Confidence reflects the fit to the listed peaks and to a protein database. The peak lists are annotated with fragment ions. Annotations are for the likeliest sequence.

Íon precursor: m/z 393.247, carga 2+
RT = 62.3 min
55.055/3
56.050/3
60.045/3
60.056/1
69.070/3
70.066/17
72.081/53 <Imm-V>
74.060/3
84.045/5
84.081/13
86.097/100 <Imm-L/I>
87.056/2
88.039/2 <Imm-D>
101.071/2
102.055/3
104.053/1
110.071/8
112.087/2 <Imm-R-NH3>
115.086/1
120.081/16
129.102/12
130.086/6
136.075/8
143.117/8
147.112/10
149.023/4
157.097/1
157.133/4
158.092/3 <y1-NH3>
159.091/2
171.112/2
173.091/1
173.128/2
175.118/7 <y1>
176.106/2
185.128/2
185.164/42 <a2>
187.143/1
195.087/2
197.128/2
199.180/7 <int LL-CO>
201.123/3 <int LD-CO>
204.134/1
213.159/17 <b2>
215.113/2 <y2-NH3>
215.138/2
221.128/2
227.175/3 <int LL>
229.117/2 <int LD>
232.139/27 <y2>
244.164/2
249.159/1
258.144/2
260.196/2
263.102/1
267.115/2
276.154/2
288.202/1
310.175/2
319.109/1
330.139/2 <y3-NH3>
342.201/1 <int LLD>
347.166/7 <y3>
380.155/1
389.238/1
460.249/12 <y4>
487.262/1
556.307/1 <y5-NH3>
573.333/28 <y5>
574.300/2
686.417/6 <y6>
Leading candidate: VLLLDGR (confidence 99%)
Formula: C35H64N10O10
Explained intensity: 64%
Cleavages seen: 6 of 6
Observed mass: 784.479 Da

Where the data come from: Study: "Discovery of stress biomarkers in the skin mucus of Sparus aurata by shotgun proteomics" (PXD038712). Sample origin: Sparus aurata. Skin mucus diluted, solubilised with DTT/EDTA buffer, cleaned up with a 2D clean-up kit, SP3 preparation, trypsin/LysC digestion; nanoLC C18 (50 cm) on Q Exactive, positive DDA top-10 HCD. Recorded for this sample: material: skin mucus; treatment: hypoxia. Digestion was done with trypsin. These spectra were measured on Q Exactive.